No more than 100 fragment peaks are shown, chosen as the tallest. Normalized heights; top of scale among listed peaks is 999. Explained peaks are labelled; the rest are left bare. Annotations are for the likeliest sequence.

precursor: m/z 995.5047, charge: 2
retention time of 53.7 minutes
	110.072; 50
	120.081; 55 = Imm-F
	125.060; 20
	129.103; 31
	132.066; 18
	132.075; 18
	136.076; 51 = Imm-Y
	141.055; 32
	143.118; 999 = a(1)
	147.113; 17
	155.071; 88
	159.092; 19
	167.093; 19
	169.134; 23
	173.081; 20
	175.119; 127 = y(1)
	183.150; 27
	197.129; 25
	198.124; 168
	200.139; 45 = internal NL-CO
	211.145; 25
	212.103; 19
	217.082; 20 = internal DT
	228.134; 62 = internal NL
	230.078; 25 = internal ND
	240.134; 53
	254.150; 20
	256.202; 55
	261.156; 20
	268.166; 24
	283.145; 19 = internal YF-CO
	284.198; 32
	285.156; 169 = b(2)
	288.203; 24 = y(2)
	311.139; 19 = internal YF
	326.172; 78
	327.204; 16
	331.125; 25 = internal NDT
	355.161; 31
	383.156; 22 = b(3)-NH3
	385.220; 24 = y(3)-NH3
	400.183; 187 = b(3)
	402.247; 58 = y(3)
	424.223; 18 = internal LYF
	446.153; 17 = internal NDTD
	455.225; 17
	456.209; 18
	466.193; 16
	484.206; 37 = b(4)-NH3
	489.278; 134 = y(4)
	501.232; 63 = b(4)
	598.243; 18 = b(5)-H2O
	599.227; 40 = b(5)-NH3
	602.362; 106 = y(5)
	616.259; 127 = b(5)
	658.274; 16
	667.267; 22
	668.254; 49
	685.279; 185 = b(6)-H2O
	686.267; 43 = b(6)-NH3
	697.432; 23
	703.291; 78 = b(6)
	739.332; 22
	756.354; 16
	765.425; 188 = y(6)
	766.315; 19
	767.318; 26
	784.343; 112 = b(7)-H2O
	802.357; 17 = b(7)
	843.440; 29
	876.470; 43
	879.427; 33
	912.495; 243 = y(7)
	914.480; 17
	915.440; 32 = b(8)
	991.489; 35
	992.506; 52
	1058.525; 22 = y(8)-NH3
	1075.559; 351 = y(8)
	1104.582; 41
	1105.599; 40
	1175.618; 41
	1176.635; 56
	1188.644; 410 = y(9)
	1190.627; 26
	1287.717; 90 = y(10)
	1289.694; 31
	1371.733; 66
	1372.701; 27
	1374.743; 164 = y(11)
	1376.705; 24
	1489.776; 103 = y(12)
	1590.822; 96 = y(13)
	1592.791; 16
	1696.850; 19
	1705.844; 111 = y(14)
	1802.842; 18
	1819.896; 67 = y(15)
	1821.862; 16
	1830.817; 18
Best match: [Carbamidomethyl]-INDTDSVLYFYLSNLR [0.85]
Calculated monoisotopic mass: 1988.9844 Da | Error: +5.3 ppm | Matched intensity: 72% | Bond coverage: 15 of 15 | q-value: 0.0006 | Protein: Glutamate synthase large subunit (A1507_14290, A0A177NBE9) | Protein positions: 967-982 | Precursor neutral mass: 1988.995 Da | Residues the ladder does not order: none

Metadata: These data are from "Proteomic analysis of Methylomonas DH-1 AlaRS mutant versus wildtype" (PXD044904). Sampled organism(s): Methylomonas sp. The sample: strain: DH-1; material: cells; medium: nitrate mineral salts medium with 20% methane. Proteins were proteolysed with trypsin. Note that the data were acquired on Q Exactive Plus with HCD fragmentation.